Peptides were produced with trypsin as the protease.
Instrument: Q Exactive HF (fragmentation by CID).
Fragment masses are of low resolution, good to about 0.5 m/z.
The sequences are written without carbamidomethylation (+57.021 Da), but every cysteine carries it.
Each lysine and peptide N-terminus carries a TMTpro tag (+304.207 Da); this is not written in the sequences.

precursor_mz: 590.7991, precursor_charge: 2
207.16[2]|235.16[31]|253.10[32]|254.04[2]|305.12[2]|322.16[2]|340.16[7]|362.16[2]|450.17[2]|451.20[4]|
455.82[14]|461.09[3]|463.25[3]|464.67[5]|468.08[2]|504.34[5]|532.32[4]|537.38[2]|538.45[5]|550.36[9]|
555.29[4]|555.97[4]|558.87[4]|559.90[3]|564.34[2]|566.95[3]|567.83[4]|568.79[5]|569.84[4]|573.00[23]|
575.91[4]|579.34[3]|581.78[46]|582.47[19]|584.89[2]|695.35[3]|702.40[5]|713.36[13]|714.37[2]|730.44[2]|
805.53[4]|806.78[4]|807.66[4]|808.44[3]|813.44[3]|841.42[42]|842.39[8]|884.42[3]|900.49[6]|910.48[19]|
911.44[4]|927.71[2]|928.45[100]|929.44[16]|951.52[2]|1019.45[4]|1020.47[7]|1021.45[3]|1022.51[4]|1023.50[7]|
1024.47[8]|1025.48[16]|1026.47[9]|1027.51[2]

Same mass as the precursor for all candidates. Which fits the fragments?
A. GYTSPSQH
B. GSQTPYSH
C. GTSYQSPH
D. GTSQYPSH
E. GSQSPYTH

C.

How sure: 0.99
Fragment assignments: 928.45 b6, 581.78 precursor-H2O++, 841.42 b5, 253.10 y2, 910.48 b6-H2O, 1025.48 b7, 929.44 b6 M+1, 713.36 b4, 1026.47 b7 M+1, 550.36 b3, 842.39 b5 M+1, 340.16 y3, 900.49 a6, 451.20 y4-NH3, 532.32 b3-H2O, 813.44 a5, 463.25 b2, 695.35 b4-H2O, 714.37 b4 M+1, 450.17 y4-H2O, 362.16 b1, 322.16 y3-H2O